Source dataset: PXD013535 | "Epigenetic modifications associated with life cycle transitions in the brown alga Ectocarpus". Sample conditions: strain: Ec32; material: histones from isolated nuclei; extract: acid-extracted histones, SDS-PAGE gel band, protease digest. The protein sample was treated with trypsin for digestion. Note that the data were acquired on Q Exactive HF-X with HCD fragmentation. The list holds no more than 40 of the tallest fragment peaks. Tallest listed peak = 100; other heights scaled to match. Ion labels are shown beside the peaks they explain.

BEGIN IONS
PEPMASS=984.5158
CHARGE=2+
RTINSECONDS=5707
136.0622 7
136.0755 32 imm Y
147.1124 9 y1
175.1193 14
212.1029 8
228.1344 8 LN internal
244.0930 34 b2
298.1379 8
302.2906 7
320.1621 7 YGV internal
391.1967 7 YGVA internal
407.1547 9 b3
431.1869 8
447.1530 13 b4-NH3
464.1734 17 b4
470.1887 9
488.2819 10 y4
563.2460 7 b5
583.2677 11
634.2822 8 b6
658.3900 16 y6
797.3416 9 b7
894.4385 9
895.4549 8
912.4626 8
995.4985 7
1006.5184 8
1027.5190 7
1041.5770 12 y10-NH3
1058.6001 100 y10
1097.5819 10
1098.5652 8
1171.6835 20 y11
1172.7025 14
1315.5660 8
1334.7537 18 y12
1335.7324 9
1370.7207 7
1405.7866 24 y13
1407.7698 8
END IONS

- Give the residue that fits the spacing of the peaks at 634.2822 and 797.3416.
  gap=163.0594; residue=tyrosine (Y); residue mass=163.0633

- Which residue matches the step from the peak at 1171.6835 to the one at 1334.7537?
  Gap: 163.0702 | Match: tyrosine (Y) | Residue mass: 163.0633

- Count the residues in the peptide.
  18 amino acid residues.

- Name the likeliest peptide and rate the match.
  1. DQYGVAYLPGFVGLNNLK (99%)

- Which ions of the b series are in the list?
  b2, b3, b4, b5, b6 and b7.

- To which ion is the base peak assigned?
  Peak m/z 1058.6001 -> y10: the last 10 residues (PGFVGLNNLK), charge 1+.

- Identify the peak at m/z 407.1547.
  The signal at m/z 407.1547 corresponds to b3, namely the first 3 residues (DQY), charge 1+.

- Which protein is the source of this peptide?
  Uncharacterized protein (Esi_0011_0067, D8LCL6), residues 98 to 115.